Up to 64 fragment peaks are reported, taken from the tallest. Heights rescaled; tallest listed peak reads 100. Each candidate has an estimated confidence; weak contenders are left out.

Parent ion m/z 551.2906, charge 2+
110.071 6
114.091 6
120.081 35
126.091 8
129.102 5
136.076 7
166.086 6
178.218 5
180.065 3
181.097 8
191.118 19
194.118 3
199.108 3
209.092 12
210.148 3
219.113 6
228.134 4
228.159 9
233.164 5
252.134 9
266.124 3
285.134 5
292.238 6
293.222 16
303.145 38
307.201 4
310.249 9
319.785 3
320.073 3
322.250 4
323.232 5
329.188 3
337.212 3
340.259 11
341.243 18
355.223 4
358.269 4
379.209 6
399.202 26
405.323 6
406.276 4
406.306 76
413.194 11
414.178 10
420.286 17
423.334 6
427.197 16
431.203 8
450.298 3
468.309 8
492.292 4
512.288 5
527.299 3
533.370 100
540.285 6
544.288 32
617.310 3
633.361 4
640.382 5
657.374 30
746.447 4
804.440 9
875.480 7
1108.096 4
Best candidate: EPAFIIQHF, probability 0.99
Modified residues: none
Chemical formula: C54H76N12O13
Intensity explained: 35%
Protein match: Unconventional myosin-IXb (MYO9B, Q13459)
Species: Homo sapiens
Order not fixed by the main ion series: E1-P2
Peak labels: 166.086 -> y1+, 303.145 -> y2+, 431.203 -> y3+, 544.288 -> y4+, 657.374 -> y5+, 329.188 -> y5++, 804.440 -> y6+, 875.480 -> y7+, 285.134 -> y2-H2O+, 413.194 -> y3-H2O+, 414.178 -> y3-NH3+, 209.092 -> b2-H2O+, 427.197 -> b4-H2O+, 540.285 -> b5-H2O+, 199.108 -> a2+, 379.209 -> internal-IQH, 492.292 -> internal-IIQH, 110.071 -> immonium H, 120.081 -> immonium F

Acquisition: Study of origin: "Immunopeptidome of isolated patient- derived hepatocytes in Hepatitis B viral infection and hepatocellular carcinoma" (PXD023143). Sampled organism(s): Homo sapiens. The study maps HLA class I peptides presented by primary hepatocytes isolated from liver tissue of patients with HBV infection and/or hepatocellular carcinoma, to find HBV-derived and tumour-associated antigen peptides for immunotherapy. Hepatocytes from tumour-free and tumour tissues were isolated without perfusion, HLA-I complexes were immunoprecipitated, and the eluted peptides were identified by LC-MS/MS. The sample: extract: HLA-I bound peptides (immunoprecipitation). The peptides went into the measurement without being digested by a protease. Run on Orbitrap Fusion Lumos, fragmented with HCD.